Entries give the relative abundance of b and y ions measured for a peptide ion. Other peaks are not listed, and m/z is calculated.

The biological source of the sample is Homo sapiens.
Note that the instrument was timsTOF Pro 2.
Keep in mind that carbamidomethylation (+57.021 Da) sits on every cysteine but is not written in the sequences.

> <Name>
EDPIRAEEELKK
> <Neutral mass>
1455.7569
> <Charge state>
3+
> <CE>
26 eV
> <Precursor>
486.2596
m/z, intensidade %, atribuição
388.292, 33, y3
423.732, 11, y7++
501.783, 21, y8++
558.325, 54, y9++
606.851, 100, y10++
611.315, 14, b5
646.377, 7, y5
664.364, 23, y11++
846.457, 14, y7

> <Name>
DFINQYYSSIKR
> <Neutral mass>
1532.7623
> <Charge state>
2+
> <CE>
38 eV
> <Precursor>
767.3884
m/z, intensidade %, atribuição
263.103, 62, b2
303.214, 43, y2
376.187, 61, b3
416.298, 100, y3
490.230, 23, b4
590.362, 34, y5
618.288, 37, b5
753.425, 72, y6
781.352, 53, b6
916.489, 46, y7
1044.547, 51, y8
1158.590, 12, y9

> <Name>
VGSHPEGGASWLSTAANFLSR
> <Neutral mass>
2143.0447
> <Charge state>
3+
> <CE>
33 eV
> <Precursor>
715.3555
m/z, intensidade %, atribuição
262.151, 11, y2
375.235, 35, y3
381.188, 10, b4
396.685, 11, b9++
440.238, 12, y8++
522.303, 10, y4
533.241, 100, b11++
589.783, 24, b12++
607.283, 21, b6
633.299, 41, b13++
633.336, 37, y11++
636.346, 52, y5
664.305, 11, b7
683.823, 13, b14++
707.383, 83, y6
712.370, 23, y13++
719.341, 16, b15++
721.326, 19, b8
754.860, 33, b16++
778.421, 37, y7
792.363, 10, b9
879.396, 67, b10
879.468, 19, y8
882.439, 5, y17++
966.500, 41, y9
1065.475, 22, b11
1079.584, 9, y10
1178.559, 20, b12
1265.591, 10, b13
1265.664, 15, y11
1352.696, 4, y12
1437.676, 4, b15

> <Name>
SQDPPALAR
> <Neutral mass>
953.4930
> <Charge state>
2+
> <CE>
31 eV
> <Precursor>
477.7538
m/z, intensidade %, atribuição
359.240, 16, y3
430.277, 44, y4
527.330, 52, y5
624.383, 100, y6
739.410, 70, y7

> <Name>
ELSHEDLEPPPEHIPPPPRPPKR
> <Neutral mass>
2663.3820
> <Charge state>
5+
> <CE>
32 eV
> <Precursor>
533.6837
m/z, intensidade %, atribuição
356.151, 8, b6++
424.267, 48, y7++
472.793, 16, y8++
497.319, 24, y4
521.319, 100, y9++
577.861, 15, y10++
711.294, 28, b6
759.439, 37, y13++
1041.632, 8, y9

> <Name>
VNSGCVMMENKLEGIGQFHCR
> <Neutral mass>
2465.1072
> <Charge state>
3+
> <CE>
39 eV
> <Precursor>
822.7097
m/z, intensidade %, atribuição
214.119, 29, b2
301.151, 24, b3
335.150, 85, y2
358.172, 11, b4
402.682, 94, y6++
459.224, 26, y7++
472.209, 26, y3
487.735, 50, y8++
518.203, 49, b5
608.798, 40, y10++
617.271, 53, b6
619.277, 16, y4
672.846, 79, y11++
747.336, 50, y5
748.312, 11, b7
775.344, 72, b14++
794.388, 16, y13++
804.357, 85, y6
859.909, 23, y14++
860.397, 100, b16++
879.352, 22, b8
917.441, 64, y7
924.426, 22, b17++
925.429, 23, y15++
974.463, 68, y8
974.963, 84, y16++
1054.979, 28, y17++
1083.489, 95, y18++
1103.505, 23, y9
1122.438, 15, b10
1127.005, 69, y19++
1184.027, 12, y20++
1216.589, 11, y10
1250.533, 30, b11
1344.684, 16, y11
1363.617, 41, b12
1458.727, 11, y12
1549.681, 39, b14

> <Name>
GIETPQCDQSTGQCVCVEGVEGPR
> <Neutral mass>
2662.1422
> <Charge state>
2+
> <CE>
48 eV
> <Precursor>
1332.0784
m/z, intensidade %, atribuição
329.193, 36, y3
458.236, 30, y4
614.326, 15, y6
743.368, 100, y7
842.437, 21, y8
901.372, 32, b8
1261.566, 73, y11
1402.590, 80, b13
1634.726, 17, y15

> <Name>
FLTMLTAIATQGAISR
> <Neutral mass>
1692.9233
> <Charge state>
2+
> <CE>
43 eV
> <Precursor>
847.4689
m/z, intensidade %, atribuição
261.160, 46, b2
262.151, 46, y2
362.207, 92, b3
375.235, 69, y3
446.272, 6, y4
493.248, 28, b4
503.294, 53, y5
606.332, 6, b5
631.352, 7, y6
707.380, 19, b6
732.400, 33, y7
778.417, 6, b7
803.437, 39, y8
891.501, 18, b8
916.521, 62, y9
962.538, 23, b9
987.558, 100, y10
1088.606, 27, y11
1201.690, 32, y12
1332.730, 21, y13
1433.778, 8, y14

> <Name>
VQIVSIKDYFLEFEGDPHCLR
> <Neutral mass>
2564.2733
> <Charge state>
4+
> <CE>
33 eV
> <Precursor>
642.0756
m/z, intensidade %, atribuição
228.134, 42, b2
293.150, 43, y4++
341.218, 8, b3
341.676, 79, y5++
399.190, 45, y6++
427.701, 50, y7++
448.234, 24, y3
492.222, 37, y8++
527.319, 18, b5
565.756, 24, y9++
585.293, 35, y4
597.332, 32, b10++
630.277, 100, y10++
682.345, 54, y5
686.819, 31, y11++
797.372, 8, y6
854.394, 35, y7
963.446, 39, y15++
983.436, 17, y8
1046.588, 21, b9
1130.505, 35, y9

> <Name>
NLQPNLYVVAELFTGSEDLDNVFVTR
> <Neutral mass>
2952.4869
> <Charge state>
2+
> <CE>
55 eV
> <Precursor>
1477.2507
m/z, intensidade %, atribuição
356.193, 18, b3
375.235, 80, y3
522.303, 100, y4
843.436, 23, b7
942.504, 61, b8
1452.697, 20, y13
1599.765, 21, y14

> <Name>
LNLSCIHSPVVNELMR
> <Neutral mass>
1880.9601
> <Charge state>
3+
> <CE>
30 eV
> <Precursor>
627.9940
m/z, intensidade %, atribuição
228.134, 45, b2
306.159, 33, y2
331.668, 82, y5++
341.218, 21, b3
419.243, 68, y3
479.263, 8, y8++
522.779, 79, y9++
561.292, 9, b10++
588.281, 31, b5
591.308, 100, y10++
647.850, 9, y11++
662.329, 24, y5
701.365, 9, b6
727.866, 34, y12++
761.397, 65, y6
771.382, 21, y13++
827.924, 8, y14++
860.466, 40, y7
884.945, 21, y15++
957.519, 11, y8
1044.551, 41, y9
1121.577, 8, b10
1181.609, 22, y10
1294.694, 50, y11

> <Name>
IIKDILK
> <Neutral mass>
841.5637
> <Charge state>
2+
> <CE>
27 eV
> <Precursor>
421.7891
m/z, intensidade %, atribuição
373.281, 8, y3
470.297, 29, b4
488.308, 15, y4
583.381, 24, b5
616.403, 100, y5
729.487, 19, y6